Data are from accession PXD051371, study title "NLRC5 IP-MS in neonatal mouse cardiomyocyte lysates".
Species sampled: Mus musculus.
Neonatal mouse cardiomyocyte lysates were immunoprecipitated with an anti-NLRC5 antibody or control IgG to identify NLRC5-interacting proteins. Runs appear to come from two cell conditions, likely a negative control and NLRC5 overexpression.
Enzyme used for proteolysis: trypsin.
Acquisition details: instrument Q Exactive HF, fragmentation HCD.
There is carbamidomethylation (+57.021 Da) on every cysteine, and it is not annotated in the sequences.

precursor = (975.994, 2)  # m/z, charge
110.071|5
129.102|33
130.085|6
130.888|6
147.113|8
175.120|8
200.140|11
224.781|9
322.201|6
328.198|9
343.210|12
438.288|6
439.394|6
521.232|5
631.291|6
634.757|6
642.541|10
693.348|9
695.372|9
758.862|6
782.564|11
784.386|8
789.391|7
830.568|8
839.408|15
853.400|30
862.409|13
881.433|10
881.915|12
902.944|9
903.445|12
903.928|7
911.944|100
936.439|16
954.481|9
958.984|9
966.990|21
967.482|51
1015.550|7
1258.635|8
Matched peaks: [(129.102, "y1-18"), (130.085, "y1-17"), (147.113, "y1"), (200.140, "b2"), (328.198, "b3"), (631.291, "b11-17^2"), (693.348, "b6"), (789.391, "b7-18"), (853.400, "b15^2"), (902.944, "b16^2"), (903.445, "b16^2+i"), (936.439, "b8"), (966.990, "p-18^2"), (967.482, "p-17^2"), (1015.550, "y9"), (1258.635, "y11")]
Call: AKQTLENERGELANEVK, carrying a sodium ion in place of a proton (+21.982 Da) at an undetermined site
ID confidence: uncertain
Observed mass: 1949.973 Da